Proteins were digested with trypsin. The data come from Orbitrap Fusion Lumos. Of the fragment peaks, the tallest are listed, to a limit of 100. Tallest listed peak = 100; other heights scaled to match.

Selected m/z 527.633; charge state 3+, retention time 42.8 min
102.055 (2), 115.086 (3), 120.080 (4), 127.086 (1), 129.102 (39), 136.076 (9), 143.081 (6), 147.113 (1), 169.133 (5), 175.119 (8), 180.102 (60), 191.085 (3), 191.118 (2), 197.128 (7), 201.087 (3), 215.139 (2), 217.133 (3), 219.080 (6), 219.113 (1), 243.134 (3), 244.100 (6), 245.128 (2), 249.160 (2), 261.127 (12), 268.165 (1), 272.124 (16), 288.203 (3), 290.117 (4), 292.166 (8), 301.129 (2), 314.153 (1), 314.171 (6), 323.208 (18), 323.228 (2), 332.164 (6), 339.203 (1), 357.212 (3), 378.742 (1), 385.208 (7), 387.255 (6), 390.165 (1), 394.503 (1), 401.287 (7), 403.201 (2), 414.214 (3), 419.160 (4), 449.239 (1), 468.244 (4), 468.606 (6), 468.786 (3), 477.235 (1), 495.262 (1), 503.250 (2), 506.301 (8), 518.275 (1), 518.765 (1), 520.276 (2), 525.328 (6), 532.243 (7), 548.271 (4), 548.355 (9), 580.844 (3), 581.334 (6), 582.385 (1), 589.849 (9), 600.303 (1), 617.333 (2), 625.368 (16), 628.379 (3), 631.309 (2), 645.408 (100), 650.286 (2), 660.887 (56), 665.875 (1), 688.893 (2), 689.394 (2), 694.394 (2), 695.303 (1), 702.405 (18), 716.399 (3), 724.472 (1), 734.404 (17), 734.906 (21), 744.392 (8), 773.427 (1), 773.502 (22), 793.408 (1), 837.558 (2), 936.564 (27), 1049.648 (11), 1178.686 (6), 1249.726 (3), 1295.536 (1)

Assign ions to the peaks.
102.055 is E immonium, 115.086 is int AA-CO, 120.080 is F immonium, 136.076 is Y immonium, 143.081 is int AA, 175.119 is y1+, 191.085 is int M(ox)A-CO, 197.128 is b2-CH4SO+, 201.087 is int AE, 215.139 is int EL-CO, 217.133 is int PF-CO, 219.080 is int M(ox)A, 243.134 is int EL, 245.128 is int PF, 261.127 is b2+, 268.165 is b3-CH4SO+, 272.124 is int AAE, 288.203 is y2+, 290.117 is int M(ox)AA, 292.166 is int YK, 314.153 is b3-H2O+, 314.171 is int AEL, 323.208 is y5++, 332.164 is b3+, 339.203 is b4-CH4SO+, 378.742 is y6-NH3++, 385.208 is int AAEL, 387.255 is y6++, 401.287 is y3+, 403.201 is b4+, 419.160 is int M(ox)AAE, 468.244 is b5-CH4SO+, 468.786 is y7++, 477.235 is int AELY, 506.301 is prec-CH4SO+++, 525.328 is y8++, 532.243 is b5+, 548.355 is y4+, 580.844 is y9-H2O++, 581.334 is y9-NH3++, 589.849 is y9++, 625.368 is y10++, 628.379 is y5-NH3+, 645.408 is y5+, 660.887 is y11++, 702.405 is y12-CH4SO++, 734.404 is y12++, 734.906 is y12++ M+1, 744.392 is b7-CH4SO+, 773.502 is y6+, 936.564 is y7+, 1049.648 is y8+, 1178.686 is y9+, 1249.726 is y10+

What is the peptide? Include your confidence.
LM(ox)AAELYKPFIIR (almost certain)

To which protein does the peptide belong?
DNA-directed RNA polymerase subunit beta' (rpoC, A0A2G9IHY2), residues 394 to 406.

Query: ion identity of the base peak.
The ion observed at m/z 645.408 is y5+. It represents the last 5 residues (PFIIR), charge 1+.

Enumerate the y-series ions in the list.
y1, y2, y3, y4, y5, y6, y7, y8, y9, y10, y11 and y12.

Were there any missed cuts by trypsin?
No site was missed.